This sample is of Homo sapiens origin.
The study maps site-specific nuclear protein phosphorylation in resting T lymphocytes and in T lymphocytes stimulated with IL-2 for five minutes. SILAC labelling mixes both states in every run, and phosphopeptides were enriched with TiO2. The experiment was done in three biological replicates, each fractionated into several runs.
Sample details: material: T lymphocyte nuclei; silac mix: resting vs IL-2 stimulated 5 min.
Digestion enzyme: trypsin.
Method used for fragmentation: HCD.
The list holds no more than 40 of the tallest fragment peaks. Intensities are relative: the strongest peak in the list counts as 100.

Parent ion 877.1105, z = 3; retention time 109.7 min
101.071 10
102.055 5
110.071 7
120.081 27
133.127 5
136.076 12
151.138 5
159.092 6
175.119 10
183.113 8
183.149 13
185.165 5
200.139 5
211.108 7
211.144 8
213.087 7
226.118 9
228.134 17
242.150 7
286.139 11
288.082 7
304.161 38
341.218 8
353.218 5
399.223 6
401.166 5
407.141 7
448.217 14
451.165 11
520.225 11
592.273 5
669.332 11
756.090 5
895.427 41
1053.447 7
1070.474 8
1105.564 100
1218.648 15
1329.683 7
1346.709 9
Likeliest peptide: LNNDDNVDGLLVQLPLPEHIDER as its M+1 isotope - 0.40; alternatively LNN(deam)DDNVDGLLVQLPLPEHIDER - 0.25; alternatively LNNDDN(deam)VDGLLVQLPLPEHIDER - 0.25
Protein match: Bifunctional methylenetetrahydrofolate dehydrogenase/cyclohydrolase, mitochondrial (MTHFD2, P13995) | Position in protein: 120-142 | Measured neutral mass: 2628.310 Da (M+1 peak)
Matched peaks, taking the likeliest candidate: 1105.564 [y9]; 895.427 [y7]; 304.161 [y2]; 228.134 [b2]; 1218.648 [y10]; 448.217 [y7²⁺]; 183.149 [internal-LP-CO]; 669.332 [y5]; 286.139 [internal-DGL]; 101.071 [Q immonium]; 175.119 [y1]; 1346.709 [y11]; 341.218 [internal-LVQ]; 1070.474 [b10]; 211.144 [internal-LP]; 242.150 [internal-QL]; 110.071 [H immonium]; 211.108 [b2-NH3]; 1053.447 [b10-NH3]; 1329.683 [y11-NH3]; 399.223 [internal-DGLL]; 102.055 [E immonium]; 592.273 [internal-PEHID]; 200.139 [a2]